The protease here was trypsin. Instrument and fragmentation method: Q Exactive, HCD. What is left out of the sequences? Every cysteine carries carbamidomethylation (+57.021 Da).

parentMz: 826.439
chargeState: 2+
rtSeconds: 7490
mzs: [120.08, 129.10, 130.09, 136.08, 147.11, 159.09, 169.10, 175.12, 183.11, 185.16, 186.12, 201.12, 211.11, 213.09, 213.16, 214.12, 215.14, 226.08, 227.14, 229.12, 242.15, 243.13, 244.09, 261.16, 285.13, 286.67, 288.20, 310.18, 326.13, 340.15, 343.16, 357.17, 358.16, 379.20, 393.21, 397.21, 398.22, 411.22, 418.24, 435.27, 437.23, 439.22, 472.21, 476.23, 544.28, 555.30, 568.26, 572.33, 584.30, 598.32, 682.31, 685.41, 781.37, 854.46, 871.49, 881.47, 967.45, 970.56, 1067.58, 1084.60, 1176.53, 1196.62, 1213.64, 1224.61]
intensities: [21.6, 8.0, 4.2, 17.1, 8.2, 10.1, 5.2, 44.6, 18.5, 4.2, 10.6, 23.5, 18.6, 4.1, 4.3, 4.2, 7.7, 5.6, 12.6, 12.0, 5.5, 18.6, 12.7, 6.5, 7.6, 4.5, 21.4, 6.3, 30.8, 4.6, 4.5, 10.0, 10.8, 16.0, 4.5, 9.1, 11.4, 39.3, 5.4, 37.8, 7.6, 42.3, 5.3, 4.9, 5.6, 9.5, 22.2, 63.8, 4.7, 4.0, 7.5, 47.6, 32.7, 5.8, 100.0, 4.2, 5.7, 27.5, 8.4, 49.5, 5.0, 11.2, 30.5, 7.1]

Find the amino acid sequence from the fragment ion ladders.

Neutral mass 1650.863 Da (precursor m/z 826.439, 2+).

Starting from water plus a proton (19.018), the y series reads from the C-terminus:
y1 175.12: +156.10 = R
y2 288.20: +113.08 = L/I
y3 435.27: +147.07 = F
y4 572.33: +137.06 = H
y5 685.41: +113.08 = L/I
y6 871.49: +186.08 = W
y7 970.56: +99.07 = V
y8 1084.60: +114.04 = N
y9 1213.64: +129.04 = E
End of the y ladder to MH+: 438.23 = an unassigned stretch

The b-ion series, read from the N-terminus, with a start of 1.007 (one proton):
b ion 211.11: +210.10 = an unassigned stretch
b ion 326.13: +115.02 = D
b ion 439.22: +113.09 = L/I
b ion 568.26: +129.04 = E
b ion 682.31: +114.05 = N
b ion 781.37: +99.06 = V
b ion 967.45: +186.08 = W

Reading, N- to C-terminus: [210.10]DLENVWLHFLR (unresolved stretches are given as masses). Leu and Ile weigh the same, so both are written L.

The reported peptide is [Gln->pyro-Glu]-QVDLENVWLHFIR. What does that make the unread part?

210.10 = [Gln->pyro-Glu]-QV (calculated 210.100)
Its calculated mass is 1650.852 Da, and the precursor gives 1650.863.

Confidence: high
Interpreted peaks: 175.12 (y1), 288.20 (y2), 435.27 (y3), 572.33 (y4), 685.41 (y5), 871.49 (y6), 970.56 (y7), 1084.60 (y8), 1213.64 (y9), 211.11 (b2), 326.13 (b3), 439.22 (b4), 568.26 (b5), 682.31 (b6), 781.37 (b7), 967.45 (b8), 418.24 (y3-17), 555.30 (y4-17), 854.46 (y6-17), 1067.58 (y8-17), 1196.62 (y9-17), 598.32 (y9-18^2), 183.11 (a2), 411.22 (a4), 186.12 (internal-NV-28), 201.12 (internal-DL-28), 214.12 (internal-NV), 215.14 (internal-LE-28), 226.08 (internal-EN-18), 229.12 (internal-DL), 243.13 (internal-LE), 244.09 (internal-EN), 261.16 (internal-FI), 285.13 (internal-HF), 340.15 (internal-DLE-18), 343.16 (internal-ENV), 357.17 (internal-LEN), 358.16 (internal-DLE), 398.22 (internal-LHF), 437.23 (internal-WLH), 472.21 (internal-DLEN), 584.30 (internal-WLHF), 120.08 (imm(F)), 159.09 (imm(W))